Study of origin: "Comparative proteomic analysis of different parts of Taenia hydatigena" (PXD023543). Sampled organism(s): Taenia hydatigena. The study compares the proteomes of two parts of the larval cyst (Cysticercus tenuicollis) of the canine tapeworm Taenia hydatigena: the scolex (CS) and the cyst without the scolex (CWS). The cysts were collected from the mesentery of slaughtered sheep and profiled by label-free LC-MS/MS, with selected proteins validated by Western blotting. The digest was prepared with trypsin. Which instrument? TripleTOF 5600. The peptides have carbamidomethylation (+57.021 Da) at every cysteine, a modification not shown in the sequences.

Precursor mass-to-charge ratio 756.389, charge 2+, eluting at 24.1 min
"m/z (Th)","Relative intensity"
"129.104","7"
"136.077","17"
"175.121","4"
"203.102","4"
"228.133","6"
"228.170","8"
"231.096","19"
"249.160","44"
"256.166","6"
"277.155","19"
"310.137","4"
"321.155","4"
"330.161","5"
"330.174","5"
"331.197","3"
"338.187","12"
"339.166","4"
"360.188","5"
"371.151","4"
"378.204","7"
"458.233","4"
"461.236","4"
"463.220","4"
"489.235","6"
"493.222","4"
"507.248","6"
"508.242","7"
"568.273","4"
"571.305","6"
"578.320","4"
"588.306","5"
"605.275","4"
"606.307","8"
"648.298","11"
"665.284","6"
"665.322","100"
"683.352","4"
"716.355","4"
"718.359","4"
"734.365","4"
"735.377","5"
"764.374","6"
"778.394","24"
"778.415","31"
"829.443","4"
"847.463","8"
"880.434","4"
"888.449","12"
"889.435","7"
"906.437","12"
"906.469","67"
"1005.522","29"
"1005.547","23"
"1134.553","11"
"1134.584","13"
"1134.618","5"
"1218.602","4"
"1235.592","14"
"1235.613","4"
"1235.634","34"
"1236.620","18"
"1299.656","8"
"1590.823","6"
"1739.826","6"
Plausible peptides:
1. YITEVQIPTEYR	0.99
Formula: C69H106N16O22
Matched intensity: 64%
Protein: NLGase (TASK_LOCUS4989, A0A158R880)
Residues whose order the peaks leave open: Y1-I2, T9-E10
Labelled peaks: 175.121 [y1], 338.187 [y2], 568.273 [y4], 665.322 [y5], 778.415 [y6], 906.469 [y7], 1005.547 [y8], 1134.584 [y9], 1235.634 [y10], 277.155 [b2], 378.204 [b3], 507.248 [b4], 606.307 [b5], 734.365 [b6], 847.463 [b7], 321.155 [y2-NH3], 648.298 [y5-NH3], 888.449 [y7-H2O], 889.435 [y7-NH3], 1218.602 [y10-NH3], 360.188 [b3-H2O], 489.235 [b4-H2O], 588.306 [b5-H2O], 716.355 [b6-H2O], 829.443 [b7-H2O], 249.160 [a2], 578.320 [a5], 228.133 [internal VQ], 136.077 [immonium Y]